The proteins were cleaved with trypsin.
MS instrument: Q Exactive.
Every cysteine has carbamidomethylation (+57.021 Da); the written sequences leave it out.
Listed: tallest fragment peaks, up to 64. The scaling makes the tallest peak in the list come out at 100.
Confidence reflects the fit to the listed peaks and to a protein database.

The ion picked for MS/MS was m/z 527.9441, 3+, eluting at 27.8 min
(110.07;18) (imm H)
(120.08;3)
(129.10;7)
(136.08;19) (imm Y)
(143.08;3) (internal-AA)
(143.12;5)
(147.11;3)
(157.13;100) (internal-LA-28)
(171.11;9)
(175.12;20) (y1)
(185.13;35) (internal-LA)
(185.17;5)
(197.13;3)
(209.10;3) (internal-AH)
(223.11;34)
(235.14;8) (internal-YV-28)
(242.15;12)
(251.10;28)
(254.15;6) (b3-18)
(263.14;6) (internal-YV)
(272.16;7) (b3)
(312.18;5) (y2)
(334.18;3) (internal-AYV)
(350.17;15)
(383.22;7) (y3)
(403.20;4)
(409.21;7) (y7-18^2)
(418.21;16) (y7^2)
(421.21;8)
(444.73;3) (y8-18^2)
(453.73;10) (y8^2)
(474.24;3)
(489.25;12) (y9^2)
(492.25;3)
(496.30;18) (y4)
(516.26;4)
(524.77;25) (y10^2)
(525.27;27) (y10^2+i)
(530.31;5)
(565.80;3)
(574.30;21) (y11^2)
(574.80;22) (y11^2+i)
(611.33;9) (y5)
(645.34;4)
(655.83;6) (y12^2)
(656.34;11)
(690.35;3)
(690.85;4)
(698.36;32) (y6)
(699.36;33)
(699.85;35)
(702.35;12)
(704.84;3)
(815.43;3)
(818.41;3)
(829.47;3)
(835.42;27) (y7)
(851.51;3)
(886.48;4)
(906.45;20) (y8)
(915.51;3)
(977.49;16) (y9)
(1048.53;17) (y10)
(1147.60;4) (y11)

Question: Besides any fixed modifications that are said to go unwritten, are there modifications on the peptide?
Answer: No, there is none to report.

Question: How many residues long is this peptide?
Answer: Number of residues: 15.

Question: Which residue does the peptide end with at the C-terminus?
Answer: R, arginine.

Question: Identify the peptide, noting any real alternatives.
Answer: SLAYVAAAHSDIAHR
Assignment confidence: secure
Runners-up: none
Probable co-eluting peptide: VAALGDAGVAGR, charge 2, m/z 528.79; its peaks: 171.11 b2; 242.15 b3; 530.31 y6; 645.34 y7; 702.35 y8; 815.43 y9; 886.48 y10